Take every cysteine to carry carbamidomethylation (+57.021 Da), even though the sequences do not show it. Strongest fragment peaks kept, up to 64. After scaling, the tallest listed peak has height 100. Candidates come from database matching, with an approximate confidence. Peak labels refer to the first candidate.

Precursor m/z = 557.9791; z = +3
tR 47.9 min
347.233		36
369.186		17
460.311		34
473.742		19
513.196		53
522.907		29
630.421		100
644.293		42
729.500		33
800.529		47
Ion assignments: y3 +ISK (347.233), y4 +L (460.311), y6 +AV (630.421), y7 +V (729.500), y8 +A (800.529), b6 (644.293), b5-18 (513.196)
Candidate sequences:
- ETENGLVEAVAVLISK: 90%
Chemical formula: C73H126N18O26 | Calculated mass: 1670.9091 Da | Precursor mass error: +3.8 ppm | Intensity explained: 84% | Precursor neutral mass: 1670.915 Da | Stretches of unproven order: E1-L6, V7-E8, A11-V12, I14-K16

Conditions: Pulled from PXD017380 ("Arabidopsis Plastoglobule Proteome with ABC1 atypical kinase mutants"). Species of origin: Arabidopsis thaliana. The sample: strain: Col-0; time: 2.5 weeks growth; medium: soil, 16 hour photoperiod. Digest: trypsin. These spectra were measured on Q Exactive.